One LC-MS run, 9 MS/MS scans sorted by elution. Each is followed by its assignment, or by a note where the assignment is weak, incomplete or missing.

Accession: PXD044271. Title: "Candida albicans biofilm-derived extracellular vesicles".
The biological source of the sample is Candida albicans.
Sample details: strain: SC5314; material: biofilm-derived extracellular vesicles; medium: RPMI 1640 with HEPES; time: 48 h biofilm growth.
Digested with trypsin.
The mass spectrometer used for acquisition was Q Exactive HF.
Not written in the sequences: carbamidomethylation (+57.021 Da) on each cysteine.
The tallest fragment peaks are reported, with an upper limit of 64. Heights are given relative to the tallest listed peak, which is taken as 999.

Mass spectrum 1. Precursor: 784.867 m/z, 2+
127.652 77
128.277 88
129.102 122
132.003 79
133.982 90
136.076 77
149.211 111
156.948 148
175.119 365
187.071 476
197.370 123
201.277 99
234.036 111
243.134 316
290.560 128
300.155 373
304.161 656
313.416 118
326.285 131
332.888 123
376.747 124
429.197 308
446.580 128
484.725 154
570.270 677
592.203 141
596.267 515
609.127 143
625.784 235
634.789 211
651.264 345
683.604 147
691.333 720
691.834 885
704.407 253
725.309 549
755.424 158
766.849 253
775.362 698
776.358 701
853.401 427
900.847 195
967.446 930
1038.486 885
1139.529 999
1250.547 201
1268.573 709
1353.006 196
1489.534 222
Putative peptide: unknown

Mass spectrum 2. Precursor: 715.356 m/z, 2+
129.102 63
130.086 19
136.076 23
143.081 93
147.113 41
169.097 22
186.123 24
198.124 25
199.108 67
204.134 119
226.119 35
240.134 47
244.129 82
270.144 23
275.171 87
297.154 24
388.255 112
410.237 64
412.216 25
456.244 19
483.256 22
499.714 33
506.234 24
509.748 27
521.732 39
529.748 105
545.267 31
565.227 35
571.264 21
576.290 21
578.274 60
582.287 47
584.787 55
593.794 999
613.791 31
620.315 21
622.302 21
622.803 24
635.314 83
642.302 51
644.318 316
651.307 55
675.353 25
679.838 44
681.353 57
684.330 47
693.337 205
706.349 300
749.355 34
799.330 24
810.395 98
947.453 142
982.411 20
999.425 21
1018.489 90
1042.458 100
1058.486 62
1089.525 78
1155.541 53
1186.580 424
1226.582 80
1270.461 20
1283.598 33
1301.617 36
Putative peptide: unknown

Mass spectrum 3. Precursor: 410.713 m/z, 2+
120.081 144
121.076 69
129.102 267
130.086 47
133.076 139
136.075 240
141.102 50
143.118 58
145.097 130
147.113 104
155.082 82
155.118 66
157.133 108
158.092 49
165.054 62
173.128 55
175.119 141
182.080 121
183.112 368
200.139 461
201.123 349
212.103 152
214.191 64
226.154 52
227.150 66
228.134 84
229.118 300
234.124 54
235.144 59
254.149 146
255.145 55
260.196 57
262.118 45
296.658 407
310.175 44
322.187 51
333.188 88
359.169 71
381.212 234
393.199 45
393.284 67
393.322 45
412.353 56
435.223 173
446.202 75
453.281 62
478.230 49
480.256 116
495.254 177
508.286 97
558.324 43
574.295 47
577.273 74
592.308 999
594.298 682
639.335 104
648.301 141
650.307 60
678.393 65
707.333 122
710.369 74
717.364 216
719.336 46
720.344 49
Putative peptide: LDPNFSK
Reliability: probable, 90%
Fragment ions:
  147.113 y1
  381.212 y3
  495.254 y4
  592.308 y5
  296.658 y5^2+
  707.333 y6
  229.118 b2
  129.102 y1-H2O
  130.086 y1-NH3
  478.230 y4-NH3
  574.295 y5-H2O
  201.123 a2
  359.169 PNF internal
  446.202 PNFS internal
  120.081 imm(F)

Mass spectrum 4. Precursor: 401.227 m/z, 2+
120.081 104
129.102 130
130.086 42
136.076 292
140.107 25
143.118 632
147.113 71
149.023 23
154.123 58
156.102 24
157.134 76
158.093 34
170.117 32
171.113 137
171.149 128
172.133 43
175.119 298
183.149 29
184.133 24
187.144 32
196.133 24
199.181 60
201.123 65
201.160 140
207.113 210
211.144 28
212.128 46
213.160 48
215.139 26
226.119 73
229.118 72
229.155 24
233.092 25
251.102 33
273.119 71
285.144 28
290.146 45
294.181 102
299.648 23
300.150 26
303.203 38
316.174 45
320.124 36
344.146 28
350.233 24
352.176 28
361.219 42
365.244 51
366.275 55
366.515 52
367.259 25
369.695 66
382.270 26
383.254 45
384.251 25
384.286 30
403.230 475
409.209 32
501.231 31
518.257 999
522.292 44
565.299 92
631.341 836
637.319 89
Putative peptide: GLIDIDR
Reliability: probable, 90%
Fragment ions:
  175.119 y1
  290.146 y2
  403.230 y3
  518.257 y4
  631.341 y5
  316.174 y5^2+
  171.113 b2
  158.093 y1-NH3
  273.119 y2-NH3
  501.231 y4-NH3
  143.118 a2
  201.123 ID-CO internal
  229.118 ID internal
  344.146 DID internal

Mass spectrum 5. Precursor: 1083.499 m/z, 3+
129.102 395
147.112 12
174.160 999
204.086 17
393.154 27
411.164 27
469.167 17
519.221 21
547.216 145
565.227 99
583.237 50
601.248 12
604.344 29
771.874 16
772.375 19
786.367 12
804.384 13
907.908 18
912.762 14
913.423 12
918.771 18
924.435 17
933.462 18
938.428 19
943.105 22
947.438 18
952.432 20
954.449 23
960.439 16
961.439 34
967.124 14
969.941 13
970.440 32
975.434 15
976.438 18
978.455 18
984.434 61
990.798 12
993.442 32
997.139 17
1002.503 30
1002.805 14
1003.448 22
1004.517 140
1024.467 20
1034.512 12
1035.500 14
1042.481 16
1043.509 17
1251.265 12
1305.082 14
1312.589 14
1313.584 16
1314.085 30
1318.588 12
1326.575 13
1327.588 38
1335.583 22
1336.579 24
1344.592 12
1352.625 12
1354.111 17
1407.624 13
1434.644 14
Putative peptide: none found

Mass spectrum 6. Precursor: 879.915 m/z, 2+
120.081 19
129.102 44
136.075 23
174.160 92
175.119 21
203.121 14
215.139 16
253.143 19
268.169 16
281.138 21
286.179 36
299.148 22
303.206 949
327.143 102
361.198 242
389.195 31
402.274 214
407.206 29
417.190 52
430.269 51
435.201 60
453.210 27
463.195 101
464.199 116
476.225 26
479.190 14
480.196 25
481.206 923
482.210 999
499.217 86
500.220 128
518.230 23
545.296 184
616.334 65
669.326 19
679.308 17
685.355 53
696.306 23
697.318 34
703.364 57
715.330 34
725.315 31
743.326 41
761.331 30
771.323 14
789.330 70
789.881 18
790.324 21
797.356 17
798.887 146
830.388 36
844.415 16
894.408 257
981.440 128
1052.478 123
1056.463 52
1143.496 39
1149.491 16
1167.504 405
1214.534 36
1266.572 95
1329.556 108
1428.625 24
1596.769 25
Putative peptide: none found

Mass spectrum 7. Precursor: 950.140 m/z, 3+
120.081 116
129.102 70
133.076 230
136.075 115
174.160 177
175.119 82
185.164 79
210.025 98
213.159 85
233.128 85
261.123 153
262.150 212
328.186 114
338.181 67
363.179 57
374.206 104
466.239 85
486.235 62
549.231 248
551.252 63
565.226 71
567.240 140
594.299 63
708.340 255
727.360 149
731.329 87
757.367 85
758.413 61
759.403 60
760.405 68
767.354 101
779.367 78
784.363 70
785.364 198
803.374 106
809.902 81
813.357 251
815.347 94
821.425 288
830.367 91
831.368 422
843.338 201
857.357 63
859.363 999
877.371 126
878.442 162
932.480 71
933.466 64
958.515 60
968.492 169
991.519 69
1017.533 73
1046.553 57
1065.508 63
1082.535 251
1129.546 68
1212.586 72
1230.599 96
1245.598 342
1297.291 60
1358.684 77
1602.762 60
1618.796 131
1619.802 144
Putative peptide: IVDVGNEPSFATPYLYNFINQQYR
Reliability: confident, 99%
Fragment ions:
  175.119 y1
  338.181 y2
  466.239 y3
  594.299 y4
  708.340 y5
  821.425 y6
  968.492 y7
  1082.535 y8
  1245.598 y9
  1358.684 y10
  1618.796 y12
  809.902 y12^2+
  213.159 b2
  328.186 b3
  727.360 b7
  1129.546 b11
  1230.599 b12
  1065.508 y8-NH3
  1212.586 b12-H2O
  185.164 a2
  374.206 PYL internal
  120.081 imm(F)
  136.075 imm(Y)
  1619.802 y12 isotope

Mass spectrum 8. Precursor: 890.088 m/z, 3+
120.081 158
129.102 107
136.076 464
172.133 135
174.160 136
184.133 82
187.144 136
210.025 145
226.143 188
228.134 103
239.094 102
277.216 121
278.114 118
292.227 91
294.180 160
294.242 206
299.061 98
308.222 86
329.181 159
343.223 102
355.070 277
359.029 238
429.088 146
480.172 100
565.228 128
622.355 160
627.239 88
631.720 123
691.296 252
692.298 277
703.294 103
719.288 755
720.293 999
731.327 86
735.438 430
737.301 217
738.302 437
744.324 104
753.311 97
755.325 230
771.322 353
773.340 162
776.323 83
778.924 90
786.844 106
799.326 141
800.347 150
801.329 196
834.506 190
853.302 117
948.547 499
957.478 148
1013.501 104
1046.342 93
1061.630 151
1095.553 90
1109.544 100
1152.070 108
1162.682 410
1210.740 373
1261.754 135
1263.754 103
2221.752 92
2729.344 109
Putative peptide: unknown

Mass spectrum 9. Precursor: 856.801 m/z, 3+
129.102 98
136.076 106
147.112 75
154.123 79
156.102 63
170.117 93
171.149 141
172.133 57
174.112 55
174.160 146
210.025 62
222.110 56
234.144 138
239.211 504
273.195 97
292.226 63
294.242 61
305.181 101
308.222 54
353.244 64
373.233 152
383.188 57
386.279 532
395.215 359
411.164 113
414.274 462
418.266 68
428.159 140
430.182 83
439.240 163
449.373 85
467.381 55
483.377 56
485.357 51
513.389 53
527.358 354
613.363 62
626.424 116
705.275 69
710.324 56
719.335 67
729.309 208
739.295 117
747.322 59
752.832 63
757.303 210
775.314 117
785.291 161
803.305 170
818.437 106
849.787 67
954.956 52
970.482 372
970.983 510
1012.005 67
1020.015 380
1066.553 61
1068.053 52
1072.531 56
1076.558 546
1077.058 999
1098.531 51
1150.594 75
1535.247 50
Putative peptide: no confident match